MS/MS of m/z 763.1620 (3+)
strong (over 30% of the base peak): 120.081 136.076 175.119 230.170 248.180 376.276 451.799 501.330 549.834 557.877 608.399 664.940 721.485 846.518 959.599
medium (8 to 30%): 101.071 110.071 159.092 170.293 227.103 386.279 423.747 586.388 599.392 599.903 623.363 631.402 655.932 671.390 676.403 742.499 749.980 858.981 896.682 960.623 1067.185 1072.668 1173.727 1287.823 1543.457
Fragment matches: 175.119 is y1, 676.403 is y6, 846.518 is y8, 959.599 is y9, 1072.668 is y10, 1173.727 is y11, 386.279 is b3 2+, 451.799 is b4 2+, 501.330 is b5 2+, 557.877 is b6 2+, 608.399 is b7 2+, 664.940 is b8 2+, 721.485 is b9 2+, 749.980 is b10 2+, 599.392 is b7-H2O 2+, 655.932 is b8-H2O 2+, 120.081 is Imm-F, 230.170 is cleaved tag
Best hit: [TMT6plex]-AK[TMT6plex]LMVLTLLGLGLALFR
ID confidence: near certain, 99%
Elemental formula: C103[13C]8H193N23[15N]2O23S
Matched intensity: 61%
Backbone bonds with an ion: 10 of 16
Protein match: Paraoxonase (PON1, A0A8C0NUH5)
Order not fixed by the main ion series: A1-L3, G12-F16

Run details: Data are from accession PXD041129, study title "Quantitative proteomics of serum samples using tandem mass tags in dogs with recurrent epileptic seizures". The sample material stems from Canis lupus. Proteolytic enzyme: trypsin. Source instrument: Q Exactive.